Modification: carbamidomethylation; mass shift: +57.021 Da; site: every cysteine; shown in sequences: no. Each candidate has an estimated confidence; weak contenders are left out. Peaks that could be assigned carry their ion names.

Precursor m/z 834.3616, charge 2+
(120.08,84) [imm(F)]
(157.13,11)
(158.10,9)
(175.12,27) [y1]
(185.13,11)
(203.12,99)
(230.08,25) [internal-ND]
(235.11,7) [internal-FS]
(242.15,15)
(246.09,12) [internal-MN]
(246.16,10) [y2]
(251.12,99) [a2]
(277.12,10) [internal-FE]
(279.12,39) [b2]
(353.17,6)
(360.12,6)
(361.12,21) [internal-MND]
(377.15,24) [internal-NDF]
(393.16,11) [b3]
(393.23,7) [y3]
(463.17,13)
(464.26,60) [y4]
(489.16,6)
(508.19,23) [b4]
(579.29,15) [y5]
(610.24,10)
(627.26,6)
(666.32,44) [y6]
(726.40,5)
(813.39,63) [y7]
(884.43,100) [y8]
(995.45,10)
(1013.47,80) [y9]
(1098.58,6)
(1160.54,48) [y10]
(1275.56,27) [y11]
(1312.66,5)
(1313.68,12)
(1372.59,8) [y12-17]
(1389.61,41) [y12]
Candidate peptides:
1) FMNDFEAFSDAFAR	0.99
Molecular formula: C76H102N18O23S | Monoisotopic mass: 1666.7086 Da | Cleavages seen: 12 of 13 | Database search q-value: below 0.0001 | Protein match: Catalase-peroxidase (katG, A1B4Z0) | Residues: 395-408 | Organism: Paracoccus denitrificans | Precursor neutral mass: 1666.709 Da | Order not fixed by the main ion series: F1-M2

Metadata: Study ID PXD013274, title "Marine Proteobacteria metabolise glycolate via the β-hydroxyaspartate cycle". The sample was obtained from Paracoccus denitrificans PD1222. Conditions of this sample: strain: PD1222; material: cells; time: mid-exponential phase; extract: SDS lysate, tryptic peptides (SP3). The digesting enzyme was trypsin. The experiment used Q Exactive as its mass spectrometer.